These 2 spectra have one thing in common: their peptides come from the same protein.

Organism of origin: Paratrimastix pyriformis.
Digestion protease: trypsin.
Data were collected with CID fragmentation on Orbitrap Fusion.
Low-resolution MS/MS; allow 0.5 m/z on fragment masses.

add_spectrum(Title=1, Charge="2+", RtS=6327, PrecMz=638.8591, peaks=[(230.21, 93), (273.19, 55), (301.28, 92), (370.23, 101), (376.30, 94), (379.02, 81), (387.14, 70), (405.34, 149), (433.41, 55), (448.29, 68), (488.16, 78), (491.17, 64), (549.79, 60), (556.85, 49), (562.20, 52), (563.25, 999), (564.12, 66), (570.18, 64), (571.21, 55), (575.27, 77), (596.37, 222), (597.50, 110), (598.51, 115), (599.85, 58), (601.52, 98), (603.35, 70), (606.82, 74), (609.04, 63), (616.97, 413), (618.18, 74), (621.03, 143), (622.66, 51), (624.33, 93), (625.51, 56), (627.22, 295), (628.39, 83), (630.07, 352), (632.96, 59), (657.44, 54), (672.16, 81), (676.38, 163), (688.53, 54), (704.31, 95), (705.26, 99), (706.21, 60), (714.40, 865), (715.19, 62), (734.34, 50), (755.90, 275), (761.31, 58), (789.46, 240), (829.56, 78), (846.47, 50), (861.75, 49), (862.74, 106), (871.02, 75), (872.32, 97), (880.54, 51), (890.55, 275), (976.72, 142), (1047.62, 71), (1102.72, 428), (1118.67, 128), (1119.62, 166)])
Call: (+229.16)-AFDLITPDR
Conf.: near certain, 99%
Alternatives: n/a
Ion assignments: 387.14 (y3), 714.40 (y6), 829.56 (y7), 301.28 (b1), 448.29 (b2), 563.25 (b3), 676.38 (b4), 789.46 (b5), 890.55 (b6), 1102.72 (b8), 370.23 (y3-NH3), 630.07 (p-H2O 2+), 564.12 (b3 M+1)

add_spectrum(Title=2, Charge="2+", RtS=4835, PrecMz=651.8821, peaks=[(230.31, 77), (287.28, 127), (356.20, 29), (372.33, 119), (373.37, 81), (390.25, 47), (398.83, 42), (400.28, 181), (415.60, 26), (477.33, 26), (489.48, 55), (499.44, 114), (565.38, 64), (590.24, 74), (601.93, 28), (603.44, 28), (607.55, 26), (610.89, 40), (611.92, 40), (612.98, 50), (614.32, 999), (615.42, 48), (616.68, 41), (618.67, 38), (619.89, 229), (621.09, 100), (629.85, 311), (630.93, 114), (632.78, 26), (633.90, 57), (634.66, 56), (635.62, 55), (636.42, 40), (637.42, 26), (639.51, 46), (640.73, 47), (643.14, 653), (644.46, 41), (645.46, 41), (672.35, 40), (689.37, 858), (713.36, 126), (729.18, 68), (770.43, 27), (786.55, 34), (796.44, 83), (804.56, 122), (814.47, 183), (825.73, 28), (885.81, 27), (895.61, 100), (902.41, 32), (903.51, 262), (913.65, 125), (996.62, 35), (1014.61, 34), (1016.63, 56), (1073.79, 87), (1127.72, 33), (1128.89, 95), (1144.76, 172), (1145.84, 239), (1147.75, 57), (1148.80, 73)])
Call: (+229.16)-GIVDVTVTNR
Conf.: near certain, 99%
Alternatives: n/a
Ion assignments: 390.25 (y3), 489.48 (y4), 590.24 (y5), 689.37 (y6), 804.56 (y7), 903.51 (y8), 1016.63 (y9), 287.28 (b1), 400.28 (b2), 499.44 (b3), 614.32 (b4), 713.36 (b5), 814.47 (b6), 913.65 (b7), 1014.61 (b8), 1128.89 (b9), 672.35 (y6-NH3), 796.44 (b6-H2O), 895.61 (b7-H2O), 996.62 (b8-H2O), 372.33 (a2), 643.14 (p-H2O 2+), 615.42 (b4 M+1)

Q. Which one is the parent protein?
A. Phospholipase D (PAPYR_1545, A0ABQ8URV9).